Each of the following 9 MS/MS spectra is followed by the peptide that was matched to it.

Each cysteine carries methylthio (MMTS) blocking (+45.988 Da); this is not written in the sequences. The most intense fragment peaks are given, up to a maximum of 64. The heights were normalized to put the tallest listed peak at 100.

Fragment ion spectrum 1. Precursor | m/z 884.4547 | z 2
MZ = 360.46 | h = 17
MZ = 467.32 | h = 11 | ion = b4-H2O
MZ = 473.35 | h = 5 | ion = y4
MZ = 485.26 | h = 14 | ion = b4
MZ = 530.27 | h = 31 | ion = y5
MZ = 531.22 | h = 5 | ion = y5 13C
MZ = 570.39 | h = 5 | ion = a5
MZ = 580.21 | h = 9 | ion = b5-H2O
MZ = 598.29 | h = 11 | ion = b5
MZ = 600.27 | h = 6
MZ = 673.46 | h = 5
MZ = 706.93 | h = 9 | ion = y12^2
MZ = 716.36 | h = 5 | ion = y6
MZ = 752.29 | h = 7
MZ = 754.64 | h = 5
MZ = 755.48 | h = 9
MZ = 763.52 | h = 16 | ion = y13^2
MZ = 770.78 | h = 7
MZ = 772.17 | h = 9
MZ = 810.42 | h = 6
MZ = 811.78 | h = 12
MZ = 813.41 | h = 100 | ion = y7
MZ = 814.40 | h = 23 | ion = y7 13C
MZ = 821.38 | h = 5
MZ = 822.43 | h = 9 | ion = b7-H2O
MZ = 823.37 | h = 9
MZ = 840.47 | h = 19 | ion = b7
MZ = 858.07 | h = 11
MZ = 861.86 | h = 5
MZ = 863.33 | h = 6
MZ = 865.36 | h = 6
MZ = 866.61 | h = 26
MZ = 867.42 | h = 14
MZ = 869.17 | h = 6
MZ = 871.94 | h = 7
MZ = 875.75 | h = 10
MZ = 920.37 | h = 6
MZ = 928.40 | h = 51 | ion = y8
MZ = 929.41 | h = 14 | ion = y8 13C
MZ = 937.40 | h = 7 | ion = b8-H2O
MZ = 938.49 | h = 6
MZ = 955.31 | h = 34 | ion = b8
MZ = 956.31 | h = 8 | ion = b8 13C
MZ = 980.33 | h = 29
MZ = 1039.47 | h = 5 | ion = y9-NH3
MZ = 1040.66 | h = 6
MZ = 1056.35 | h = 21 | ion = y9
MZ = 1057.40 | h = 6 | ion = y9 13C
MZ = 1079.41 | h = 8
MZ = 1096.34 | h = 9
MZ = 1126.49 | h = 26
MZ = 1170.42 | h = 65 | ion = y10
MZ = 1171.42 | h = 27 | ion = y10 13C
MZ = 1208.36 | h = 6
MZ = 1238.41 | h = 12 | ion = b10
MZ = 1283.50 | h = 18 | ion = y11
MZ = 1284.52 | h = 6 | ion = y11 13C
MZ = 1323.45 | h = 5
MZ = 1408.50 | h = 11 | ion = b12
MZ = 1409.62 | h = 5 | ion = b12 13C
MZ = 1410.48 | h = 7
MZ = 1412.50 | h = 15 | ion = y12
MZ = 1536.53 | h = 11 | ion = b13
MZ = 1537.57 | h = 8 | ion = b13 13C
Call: ELIEINQDPWGLQGR (confidence 99%)
Explained intensity: 67%
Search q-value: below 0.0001

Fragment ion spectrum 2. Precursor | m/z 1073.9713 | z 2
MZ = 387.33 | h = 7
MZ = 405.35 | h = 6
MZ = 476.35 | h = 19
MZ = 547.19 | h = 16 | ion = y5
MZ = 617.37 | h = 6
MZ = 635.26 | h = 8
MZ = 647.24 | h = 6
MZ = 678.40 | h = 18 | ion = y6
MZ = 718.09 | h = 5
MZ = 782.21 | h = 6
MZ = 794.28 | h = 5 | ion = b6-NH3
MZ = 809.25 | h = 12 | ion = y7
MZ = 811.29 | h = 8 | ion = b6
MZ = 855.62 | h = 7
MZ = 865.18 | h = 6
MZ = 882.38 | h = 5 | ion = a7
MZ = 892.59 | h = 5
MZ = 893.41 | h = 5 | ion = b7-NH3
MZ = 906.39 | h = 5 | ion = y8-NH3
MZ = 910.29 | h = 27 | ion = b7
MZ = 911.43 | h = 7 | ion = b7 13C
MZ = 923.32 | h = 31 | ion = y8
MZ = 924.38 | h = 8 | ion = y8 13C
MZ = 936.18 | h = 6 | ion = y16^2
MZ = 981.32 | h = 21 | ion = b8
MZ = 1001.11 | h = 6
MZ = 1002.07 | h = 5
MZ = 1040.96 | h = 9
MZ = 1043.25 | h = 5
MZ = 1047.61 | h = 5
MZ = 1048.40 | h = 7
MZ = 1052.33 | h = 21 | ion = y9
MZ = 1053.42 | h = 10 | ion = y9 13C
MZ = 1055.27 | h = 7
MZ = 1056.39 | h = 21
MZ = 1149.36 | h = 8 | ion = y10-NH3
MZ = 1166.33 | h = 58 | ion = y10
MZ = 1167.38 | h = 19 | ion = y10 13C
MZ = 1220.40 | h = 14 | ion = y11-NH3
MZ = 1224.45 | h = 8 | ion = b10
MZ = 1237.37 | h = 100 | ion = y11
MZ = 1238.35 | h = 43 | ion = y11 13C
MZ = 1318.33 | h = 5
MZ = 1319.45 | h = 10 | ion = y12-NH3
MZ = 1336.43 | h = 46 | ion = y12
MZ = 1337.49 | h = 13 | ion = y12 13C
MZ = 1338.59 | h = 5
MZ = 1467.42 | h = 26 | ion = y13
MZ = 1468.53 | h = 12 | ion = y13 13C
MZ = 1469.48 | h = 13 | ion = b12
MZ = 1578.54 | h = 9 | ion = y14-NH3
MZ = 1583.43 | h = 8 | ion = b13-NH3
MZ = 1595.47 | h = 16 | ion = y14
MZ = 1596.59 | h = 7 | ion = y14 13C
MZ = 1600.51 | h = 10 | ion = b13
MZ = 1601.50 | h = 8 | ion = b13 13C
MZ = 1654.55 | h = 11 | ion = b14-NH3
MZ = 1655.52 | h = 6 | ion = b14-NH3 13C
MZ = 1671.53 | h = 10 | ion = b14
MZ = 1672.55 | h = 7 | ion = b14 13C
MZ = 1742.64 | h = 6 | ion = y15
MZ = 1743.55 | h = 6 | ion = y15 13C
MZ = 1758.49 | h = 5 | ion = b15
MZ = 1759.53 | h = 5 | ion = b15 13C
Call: FQEFQMVANENMMASNQK (confidence 99%)
Explained intensity: 82%
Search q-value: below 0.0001
Species: Bemisia tabaci

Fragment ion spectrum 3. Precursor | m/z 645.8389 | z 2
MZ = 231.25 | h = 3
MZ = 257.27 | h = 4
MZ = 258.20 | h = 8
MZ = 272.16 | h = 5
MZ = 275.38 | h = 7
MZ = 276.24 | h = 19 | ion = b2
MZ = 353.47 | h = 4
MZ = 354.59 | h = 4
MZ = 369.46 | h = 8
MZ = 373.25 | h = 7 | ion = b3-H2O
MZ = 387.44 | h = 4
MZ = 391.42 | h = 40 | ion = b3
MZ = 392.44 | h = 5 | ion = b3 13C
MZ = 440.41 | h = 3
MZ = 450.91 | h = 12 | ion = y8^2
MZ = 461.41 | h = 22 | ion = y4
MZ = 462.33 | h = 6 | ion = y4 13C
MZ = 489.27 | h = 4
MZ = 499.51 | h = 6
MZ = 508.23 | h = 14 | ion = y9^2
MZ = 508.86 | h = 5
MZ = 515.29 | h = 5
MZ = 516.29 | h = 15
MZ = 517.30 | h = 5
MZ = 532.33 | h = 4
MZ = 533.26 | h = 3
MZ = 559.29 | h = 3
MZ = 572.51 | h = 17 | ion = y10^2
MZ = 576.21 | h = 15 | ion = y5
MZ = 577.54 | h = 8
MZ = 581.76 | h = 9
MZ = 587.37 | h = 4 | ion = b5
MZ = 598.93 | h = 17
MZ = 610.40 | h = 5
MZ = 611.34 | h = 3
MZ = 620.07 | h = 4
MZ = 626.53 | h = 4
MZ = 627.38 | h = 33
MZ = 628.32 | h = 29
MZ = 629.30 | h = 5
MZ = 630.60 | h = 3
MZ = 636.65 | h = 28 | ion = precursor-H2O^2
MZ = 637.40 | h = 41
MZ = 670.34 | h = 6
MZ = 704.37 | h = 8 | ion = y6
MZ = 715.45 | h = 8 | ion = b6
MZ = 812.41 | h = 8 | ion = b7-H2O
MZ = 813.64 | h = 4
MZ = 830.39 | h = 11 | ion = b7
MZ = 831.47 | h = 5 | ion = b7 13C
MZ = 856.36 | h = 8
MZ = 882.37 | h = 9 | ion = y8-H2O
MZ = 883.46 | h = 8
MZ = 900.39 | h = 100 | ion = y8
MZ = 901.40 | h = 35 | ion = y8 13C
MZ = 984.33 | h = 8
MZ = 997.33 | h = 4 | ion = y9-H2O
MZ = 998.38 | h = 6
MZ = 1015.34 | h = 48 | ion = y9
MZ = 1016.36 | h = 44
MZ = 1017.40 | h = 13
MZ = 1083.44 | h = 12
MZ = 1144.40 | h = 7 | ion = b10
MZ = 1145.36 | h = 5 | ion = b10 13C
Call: FKDPVKDGEQK (confidence 99%)
Explained intensity: 54%
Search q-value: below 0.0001
Species: Bemisia tabaci

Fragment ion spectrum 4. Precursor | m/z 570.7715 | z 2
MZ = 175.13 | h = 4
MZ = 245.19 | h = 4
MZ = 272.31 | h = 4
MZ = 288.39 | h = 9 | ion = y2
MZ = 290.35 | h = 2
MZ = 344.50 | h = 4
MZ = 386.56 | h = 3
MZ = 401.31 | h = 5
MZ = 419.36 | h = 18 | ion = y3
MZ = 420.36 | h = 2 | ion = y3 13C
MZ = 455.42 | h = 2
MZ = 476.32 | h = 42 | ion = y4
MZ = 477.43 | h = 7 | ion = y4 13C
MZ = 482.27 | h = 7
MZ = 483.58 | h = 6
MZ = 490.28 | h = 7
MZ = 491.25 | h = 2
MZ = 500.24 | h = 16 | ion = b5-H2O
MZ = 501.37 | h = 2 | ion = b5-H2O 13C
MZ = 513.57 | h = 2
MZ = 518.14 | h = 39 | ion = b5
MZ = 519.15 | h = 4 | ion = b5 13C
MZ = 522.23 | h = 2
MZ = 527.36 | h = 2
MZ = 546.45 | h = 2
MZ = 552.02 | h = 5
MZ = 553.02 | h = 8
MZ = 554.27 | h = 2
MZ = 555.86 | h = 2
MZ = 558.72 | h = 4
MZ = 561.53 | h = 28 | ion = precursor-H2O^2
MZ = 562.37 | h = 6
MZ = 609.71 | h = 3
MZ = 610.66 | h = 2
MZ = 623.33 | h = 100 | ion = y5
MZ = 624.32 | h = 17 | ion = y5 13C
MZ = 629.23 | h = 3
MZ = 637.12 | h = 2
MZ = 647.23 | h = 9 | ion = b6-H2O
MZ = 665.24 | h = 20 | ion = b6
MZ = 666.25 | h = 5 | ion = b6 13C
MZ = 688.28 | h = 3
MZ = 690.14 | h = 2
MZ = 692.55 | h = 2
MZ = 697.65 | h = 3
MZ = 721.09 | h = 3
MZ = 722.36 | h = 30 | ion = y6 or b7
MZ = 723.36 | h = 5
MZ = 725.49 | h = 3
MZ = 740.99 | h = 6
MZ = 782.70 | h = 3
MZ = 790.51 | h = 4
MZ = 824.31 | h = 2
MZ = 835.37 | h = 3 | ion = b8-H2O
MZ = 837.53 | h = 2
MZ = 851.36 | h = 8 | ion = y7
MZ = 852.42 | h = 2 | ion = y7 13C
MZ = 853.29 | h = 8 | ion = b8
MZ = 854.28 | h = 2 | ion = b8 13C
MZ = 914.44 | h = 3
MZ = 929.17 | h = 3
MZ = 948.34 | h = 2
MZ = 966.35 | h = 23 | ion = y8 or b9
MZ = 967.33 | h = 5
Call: SSDEVFGMIR (confidence 99%)
Explained intensity: 73%
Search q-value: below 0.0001
Species: Bemisia tabaci

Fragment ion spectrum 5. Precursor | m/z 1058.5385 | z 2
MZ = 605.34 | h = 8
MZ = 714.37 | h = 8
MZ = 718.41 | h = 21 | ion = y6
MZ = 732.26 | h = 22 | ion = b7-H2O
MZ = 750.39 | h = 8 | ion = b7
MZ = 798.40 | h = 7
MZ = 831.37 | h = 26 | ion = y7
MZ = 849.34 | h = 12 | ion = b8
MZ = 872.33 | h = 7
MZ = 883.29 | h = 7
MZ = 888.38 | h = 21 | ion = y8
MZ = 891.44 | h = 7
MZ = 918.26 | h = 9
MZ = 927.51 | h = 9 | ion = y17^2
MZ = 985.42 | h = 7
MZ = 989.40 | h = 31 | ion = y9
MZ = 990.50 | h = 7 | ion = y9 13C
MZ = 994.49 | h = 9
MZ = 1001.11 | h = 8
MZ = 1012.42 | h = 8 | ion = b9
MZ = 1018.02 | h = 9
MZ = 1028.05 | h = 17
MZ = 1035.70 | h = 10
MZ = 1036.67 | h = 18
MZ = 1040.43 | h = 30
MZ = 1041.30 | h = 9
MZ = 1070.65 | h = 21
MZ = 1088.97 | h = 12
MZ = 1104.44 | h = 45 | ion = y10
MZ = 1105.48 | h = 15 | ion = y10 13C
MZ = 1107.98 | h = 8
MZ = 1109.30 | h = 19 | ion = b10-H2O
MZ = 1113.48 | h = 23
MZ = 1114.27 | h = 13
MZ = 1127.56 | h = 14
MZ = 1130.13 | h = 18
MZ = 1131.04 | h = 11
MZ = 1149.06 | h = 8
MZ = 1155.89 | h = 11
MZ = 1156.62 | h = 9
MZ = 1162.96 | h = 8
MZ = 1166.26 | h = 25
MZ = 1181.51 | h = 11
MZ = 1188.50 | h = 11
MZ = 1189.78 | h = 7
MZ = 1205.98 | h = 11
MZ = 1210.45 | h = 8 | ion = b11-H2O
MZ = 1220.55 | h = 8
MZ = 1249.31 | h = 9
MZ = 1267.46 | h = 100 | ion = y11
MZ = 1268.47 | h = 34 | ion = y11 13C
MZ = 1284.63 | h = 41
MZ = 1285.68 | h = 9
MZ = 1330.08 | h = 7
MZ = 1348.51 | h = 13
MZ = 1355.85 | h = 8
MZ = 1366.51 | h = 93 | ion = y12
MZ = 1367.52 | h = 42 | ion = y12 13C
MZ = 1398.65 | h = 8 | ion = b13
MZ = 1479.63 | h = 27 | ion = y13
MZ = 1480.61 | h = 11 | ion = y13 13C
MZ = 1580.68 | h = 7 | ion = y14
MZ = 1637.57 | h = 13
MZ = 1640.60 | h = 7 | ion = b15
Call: YVTDGTIVYDTGLLETDLK (confidence 99%)
Explained intensity: 54%
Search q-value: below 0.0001

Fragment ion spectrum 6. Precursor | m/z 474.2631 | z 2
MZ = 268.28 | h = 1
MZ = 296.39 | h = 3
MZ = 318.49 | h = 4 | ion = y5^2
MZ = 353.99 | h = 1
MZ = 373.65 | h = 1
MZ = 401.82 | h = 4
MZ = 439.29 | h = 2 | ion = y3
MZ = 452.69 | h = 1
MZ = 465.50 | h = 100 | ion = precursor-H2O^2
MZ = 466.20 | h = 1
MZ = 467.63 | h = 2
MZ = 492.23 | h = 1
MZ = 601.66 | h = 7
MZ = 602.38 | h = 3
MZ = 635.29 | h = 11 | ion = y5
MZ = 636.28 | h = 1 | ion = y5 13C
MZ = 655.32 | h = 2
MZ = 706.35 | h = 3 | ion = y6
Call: QLAPVYEK (confidence 90%)
Explained intensity: 82%
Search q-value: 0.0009
Species: Bemisia tabaci

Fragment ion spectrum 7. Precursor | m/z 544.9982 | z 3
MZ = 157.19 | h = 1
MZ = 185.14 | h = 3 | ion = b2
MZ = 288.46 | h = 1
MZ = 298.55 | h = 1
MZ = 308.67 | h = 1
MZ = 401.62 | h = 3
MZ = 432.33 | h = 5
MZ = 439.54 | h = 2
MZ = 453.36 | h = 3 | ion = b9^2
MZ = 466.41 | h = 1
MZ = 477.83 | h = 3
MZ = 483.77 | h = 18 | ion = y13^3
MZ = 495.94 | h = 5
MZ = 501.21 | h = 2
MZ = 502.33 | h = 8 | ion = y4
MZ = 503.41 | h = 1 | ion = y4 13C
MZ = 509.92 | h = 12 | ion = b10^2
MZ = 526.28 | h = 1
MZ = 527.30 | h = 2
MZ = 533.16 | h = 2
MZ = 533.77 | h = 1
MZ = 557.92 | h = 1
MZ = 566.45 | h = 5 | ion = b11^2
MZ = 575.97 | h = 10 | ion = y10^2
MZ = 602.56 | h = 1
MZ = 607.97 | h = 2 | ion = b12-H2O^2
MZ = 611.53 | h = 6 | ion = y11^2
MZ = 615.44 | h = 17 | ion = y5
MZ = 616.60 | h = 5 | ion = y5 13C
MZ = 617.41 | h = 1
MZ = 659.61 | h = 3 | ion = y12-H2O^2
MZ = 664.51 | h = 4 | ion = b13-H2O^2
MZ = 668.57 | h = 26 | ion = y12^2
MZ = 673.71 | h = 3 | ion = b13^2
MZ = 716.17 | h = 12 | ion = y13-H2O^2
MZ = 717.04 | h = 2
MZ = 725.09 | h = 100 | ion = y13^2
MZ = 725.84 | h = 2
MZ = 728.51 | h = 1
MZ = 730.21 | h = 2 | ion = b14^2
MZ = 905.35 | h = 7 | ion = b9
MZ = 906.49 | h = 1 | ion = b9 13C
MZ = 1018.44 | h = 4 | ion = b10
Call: AIINAGDHLILTILR (confidence 99%)
Explained intensity: 86%
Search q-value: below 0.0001
Species: Bemisia tabaci

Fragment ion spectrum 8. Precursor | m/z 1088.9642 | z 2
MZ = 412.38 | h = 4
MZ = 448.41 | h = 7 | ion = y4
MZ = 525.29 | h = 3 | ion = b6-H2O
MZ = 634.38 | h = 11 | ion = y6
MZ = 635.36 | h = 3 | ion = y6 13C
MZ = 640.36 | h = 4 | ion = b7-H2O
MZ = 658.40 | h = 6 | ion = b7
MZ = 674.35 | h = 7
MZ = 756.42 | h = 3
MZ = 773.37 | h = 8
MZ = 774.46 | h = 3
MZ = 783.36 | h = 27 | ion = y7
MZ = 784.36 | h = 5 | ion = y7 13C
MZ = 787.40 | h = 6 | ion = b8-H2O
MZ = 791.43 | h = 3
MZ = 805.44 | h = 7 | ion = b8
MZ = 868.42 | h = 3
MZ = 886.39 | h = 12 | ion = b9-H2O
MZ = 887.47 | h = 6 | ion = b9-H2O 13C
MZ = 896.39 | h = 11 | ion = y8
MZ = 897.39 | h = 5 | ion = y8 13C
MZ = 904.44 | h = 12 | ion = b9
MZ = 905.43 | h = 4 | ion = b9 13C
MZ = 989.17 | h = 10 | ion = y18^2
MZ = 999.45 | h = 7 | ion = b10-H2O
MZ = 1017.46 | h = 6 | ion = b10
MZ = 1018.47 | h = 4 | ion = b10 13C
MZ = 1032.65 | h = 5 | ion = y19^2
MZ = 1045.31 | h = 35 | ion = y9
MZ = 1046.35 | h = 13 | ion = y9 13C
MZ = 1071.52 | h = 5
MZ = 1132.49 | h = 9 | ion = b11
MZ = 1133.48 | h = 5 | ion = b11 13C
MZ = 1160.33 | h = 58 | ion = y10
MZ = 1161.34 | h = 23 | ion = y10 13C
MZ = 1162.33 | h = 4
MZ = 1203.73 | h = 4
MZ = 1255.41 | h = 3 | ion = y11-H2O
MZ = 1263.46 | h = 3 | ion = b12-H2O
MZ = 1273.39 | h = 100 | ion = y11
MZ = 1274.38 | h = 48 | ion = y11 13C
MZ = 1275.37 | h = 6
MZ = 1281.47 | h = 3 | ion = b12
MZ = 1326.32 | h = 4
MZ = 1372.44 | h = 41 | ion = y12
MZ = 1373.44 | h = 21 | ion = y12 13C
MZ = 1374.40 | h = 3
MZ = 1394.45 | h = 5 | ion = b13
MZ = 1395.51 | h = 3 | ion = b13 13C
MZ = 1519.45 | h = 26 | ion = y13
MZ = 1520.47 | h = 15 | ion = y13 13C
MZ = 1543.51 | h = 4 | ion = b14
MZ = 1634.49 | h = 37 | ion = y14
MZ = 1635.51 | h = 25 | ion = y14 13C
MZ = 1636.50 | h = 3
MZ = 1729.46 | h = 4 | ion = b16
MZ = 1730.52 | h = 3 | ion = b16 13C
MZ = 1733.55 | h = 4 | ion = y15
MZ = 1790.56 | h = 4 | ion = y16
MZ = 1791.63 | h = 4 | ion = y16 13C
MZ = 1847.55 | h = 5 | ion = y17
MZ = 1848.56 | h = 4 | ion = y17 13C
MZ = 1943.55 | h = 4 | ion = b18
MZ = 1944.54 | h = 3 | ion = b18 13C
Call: ISEGGVDFVLDCLCGEDVSK (confidence 99%)
Explained intensity: 92%
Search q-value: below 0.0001
Species: Bemisia tabaci

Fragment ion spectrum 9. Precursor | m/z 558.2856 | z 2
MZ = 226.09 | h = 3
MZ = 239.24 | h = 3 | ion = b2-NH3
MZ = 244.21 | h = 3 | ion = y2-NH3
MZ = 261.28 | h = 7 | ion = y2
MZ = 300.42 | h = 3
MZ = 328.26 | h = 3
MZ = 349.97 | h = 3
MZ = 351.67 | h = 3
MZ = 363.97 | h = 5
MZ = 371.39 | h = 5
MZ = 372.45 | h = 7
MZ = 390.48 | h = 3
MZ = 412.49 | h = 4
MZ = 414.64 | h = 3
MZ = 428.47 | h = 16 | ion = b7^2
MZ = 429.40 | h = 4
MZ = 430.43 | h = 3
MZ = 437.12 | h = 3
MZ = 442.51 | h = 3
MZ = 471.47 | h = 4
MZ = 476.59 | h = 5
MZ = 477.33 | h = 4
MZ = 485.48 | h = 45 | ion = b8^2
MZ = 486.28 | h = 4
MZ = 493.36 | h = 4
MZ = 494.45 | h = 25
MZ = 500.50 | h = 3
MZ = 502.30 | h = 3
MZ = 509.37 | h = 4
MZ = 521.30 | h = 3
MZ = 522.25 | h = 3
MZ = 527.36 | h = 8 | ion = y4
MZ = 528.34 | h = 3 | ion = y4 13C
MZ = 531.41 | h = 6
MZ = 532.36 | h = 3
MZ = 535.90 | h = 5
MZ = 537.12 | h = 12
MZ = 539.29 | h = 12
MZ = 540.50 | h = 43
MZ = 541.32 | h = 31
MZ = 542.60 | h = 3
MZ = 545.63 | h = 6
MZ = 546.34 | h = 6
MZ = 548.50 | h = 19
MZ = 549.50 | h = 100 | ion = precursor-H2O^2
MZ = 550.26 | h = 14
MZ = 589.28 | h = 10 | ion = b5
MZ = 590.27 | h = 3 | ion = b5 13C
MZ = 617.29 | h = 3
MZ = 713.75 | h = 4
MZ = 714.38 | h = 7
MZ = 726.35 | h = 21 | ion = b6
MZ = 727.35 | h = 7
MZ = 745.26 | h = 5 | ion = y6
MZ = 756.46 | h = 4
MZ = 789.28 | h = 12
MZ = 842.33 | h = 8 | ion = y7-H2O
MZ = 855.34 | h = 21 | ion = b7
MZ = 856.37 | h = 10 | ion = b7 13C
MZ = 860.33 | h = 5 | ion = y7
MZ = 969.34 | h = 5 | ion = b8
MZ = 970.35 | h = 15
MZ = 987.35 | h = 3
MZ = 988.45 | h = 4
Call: VRDAFHENK (confidence 99%)
Explained intensity: 45%
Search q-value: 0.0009
Species: Bemisia tabaci

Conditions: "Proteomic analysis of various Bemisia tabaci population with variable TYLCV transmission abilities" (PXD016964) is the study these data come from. The sample was obtained from Bemisia tabaci. Conditions of this sample: material: whole adult insects; medium: cotton seedlings. The proteins had been digested by trypsin. MS/MS acquired on LTQ Orbitrap Velos. Low-resolution MS/MS; allow 0.5 m/z on fragment masses.